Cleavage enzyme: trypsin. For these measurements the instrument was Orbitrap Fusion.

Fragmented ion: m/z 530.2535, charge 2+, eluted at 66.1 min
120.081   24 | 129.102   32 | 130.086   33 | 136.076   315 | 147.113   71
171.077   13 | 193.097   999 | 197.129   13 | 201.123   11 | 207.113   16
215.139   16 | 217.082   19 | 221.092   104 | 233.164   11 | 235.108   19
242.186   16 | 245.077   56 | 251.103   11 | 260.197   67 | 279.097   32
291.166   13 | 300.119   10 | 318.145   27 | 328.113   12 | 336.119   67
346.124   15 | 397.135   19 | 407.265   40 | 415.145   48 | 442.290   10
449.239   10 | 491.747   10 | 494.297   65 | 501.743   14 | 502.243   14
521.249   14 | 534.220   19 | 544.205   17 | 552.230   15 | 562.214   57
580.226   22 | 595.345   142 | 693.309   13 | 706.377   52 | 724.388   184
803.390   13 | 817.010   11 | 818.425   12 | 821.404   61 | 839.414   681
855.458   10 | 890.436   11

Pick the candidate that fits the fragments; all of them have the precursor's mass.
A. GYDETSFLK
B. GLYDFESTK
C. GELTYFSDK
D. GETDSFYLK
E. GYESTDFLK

(A)
Totals of matched b and y ions: 10 for A, 2 for B, 2 for C, 3 for D and 6 for E.

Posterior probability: 0.99
Assignments: {"imm(F)": 120.081, "y1-18": 129.102, "y1-17": 130.086, "imm(Y)": 136.076, "y1": 147.113, "a2": 193.097, "int(SF-28)": 207.113, "int(DE-28)": 217.082, "b2": 221.092, "int(SF)": 235.108, "y2-18": 242.186, "int(DE)": 245.077, "int(YD-28)": 251.103, "y2": 260.197, "int(YD)": 279.097, "int(DET-18)": 328.113, "b3": 336.119, "int(DET)": 346.124, "y3": 407.265, "int(TSFL)": 449.239, "y4": 494.297, "y8^2": 501.743, "y8^2+i": 502.243, "precursor-18^2": 521.249, "y5": 595.345, "y6-18": 706.377, "y6": 724.388, "y7-18": 821.404, "y7": 839.414}